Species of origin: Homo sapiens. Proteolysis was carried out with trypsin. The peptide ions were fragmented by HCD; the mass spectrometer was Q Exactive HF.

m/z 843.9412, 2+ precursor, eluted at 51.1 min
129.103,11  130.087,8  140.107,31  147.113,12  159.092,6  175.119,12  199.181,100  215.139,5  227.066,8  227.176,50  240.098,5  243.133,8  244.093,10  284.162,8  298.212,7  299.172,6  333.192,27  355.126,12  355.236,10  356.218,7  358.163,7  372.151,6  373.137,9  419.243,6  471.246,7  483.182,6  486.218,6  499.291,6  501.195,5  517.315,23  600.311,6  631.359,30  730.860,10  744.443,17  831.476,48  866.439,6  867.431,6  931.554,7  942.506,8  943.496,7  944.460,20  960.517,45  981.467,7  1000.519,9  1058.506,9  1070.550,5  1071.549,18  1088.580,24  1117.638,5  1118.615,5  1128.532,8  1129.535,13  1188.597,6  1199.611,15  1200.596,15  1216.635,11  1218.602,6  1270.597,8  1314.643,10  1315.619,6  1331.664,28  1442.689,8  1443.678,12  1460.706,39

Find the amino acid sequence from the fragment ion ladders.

A precursor at m/z 843.9412 with charge 2+ means a neutral mass of 1685.868 Da.

The y series goes from the C-terminus, and its starting value is water plus a proton (19.018):
y1 147.113: +128.095 = K
y2 333.192: +186.079 = W
y? 517.315: +184.123 = a gap that fits A + L/I (order open)
y? 631.359: +114.044 = N
y? 744.443: +113.084 = L/I
y? 831.476: +87.033 = S
y? 960.517: +129.041 = E
y? 1088.580: +128.063 = Q
y? 1216.635: +128.055 = Q
y? 1331.664: +115.029 = D
y? 1460.706: +129.042 = E
From the final y ion to the full peptide (MH+): 226.17 = a gap consistent with L/I + L/I

The b ladder begins at 1.007 (a proton) and is read from the N-terminus:
b2 227.176: +226.169 = a gap consistent with L/I + L/I
b3 356.218: +129.042 = E
b4 471.246: +115.028 = D

Partial sequence: [226.169]EDQQESLN[184.123]WK. L is written for L/I.

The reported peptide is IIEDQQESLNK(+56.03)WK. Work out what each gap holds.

Gap 226.169 -> II (226.168)
Gap 184.123 -> K(+56.03) (184.121)
Its calculated mass is 1685.862 Da, and the precursor gives 1685.868.

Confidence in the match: high, 90%
Ion assignments:
m/z 129.10: y1-H2O
m/z 130.09: y1-NH3
m/z 147.11: y1
m/z 159.09: W immonium
m/z 199.18: a2
m/z 215.14: int(IE-CO)
m/z 227.18: b2
m/z 243.13: int(IE)
m/z 244.09: int(DQ)
m/z 299.17: int(NK(+56.03))
m/z 333.19: y2
m/z 355.13: int(EDQ-H2O)
m/z 356.22: b3
m/z 358.16: int(IED)
m/z 372.15: int(DQQ)
m/z 373.14: int(EDQ)
m/z 471.25: b4
m/z 486.22: int(IEDQ)
m/z 499.29: int(SLNK(+56.03))
m/z 501.20: int(EDQQ)
m/z 517.32: y3
m/z 600.31: y9-NH3++
m/z 631.36: y4
m/z 730.86: y11++
m/z 744.44: y5
m/z 831.48: y6
m/z 942.51: y7-H2O
m/z 943.50: y7-NH3
m/z 960.52: y7
m/z 1071.55: y8-NH3
m/z 1088.58: y8
m/z 1199.61: y9-NH3
m/z 1216.64: y9
m/z 1314.64: y10-NH3
m/z 1331.66: y10
m/z 1442.69: y11-H2O
m/z 1443.68: y11-NH3
m/z 1460.71: y11